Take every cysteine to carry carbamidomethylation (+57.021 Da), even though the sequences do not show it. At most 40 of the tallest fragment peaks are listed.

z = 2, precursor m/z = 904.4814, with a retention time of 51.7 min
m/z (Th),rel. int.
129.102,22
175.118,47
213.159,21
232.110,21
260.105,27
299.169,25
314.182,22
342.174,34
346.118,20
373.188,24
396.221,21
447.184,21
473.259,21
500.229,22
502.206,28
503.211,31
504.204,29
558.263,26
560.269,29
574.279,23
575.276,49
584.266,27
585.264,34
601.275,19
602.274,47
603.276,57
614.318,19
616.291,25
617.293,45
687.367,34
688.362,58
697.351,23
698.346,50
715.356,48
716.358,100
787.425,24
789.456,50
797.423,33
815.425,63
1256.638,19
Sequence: QGLVTDQVSQHVLVER
Posterior probability: 55%
Other contenders: RSLGGPLSSHPSRYHR selected as M+1 (15%)
Observed mass: 1806.948 Da
Peak identities (best match): 175.118 is y1, 299.169 is b3, 614.318 is b6, 697.351 is y12-NH3²⁺

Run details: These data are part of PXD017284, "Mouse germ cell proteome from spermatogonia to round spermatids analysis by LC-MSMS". Sample: Mus musculus. The protein sample was treated with trypsin for digestion. Run on Q Exactive HF, fragmented with HCD.